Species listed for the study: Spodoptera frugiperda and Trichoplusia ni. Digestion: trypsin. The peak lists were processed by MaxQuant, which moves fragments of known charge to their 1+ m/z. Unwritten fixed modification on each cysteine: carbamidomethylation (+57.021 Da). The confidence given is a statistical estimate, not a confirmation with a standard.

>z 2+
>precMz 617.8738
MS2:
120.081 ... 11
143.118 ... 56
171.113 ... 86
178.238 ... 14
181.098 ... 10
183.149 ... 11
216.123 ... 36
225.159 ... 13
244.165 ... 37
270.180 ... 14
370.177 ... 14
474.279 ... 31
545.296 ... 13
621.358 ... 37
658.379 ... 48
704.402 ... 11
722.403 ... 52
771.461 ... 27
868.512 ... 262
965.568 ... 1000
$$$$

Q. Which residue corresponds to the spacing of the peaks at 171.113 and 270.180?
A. Peak-to-peak difference 99.067; matches valine (V), residue mass 99.068.

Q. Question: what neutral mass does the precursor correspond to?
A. Computed: 1233.733 Da. Method: (m/z − 1.00728) × 2.

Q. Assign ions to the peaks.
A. y2 +PK at 244.165; y5 +AET at 545.296; y6 +L at 658.379; y7 +I at 771.461; y8 +P at 868.512; y9 +P at 965.568; b2 +GI at 171.113; b3 +V at 270.180; y9-18^2+ at 474.279; a2 at 143.118; int(PPILAE) at 621.358

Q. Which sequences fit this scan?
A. GIVPPILAETPK 0.99

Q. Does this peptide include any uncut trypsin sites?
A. No missed sites.

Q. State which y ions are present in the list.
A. y2, y5, y6, y7, y8 and y9.

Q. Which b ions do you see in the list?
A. b2 and b3.